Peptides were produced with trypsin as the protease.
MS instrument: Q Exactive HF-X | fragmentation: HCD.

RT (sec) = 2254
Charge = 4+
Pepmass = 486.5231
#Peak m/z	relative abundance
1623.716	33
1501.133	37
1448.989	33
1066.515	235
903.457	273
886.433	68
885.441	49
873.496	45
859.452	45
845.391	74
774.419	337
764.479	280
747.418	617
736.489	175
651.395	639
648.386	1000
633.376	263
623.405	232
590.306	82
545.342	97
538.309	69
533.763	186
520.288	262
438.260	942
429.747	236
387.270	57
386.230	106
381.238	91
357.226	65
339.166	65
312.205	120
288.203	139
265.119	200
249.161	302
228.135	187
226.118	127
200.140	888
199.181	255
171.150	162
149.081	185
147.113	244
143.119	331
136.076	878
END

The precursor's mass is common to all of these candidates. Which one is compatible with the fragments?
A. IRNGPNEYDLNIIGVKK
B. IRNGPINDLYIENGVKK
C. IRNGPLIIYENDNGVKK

The answer is C. In terms of matched b and y ions, the counts are 2 for A, 4 for B and 10 for C.

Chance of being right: 99%
Assigned peaks: 136.076 = imm. Y; 651.395 = b(6); 774.419 = y(7); 764.479 = b(7); 903.457 = y(8); 147.113 = y(1); 1066.515 = y(9); 623.405 = a(6); 533.763 = y(9)^2; 736.489 = a(7); 545.342 = y(5); 590.306 = y(10)^2; 538.309 = b(5); 886.433 = y(8)-NH3; 885.441 = y(8)-H2O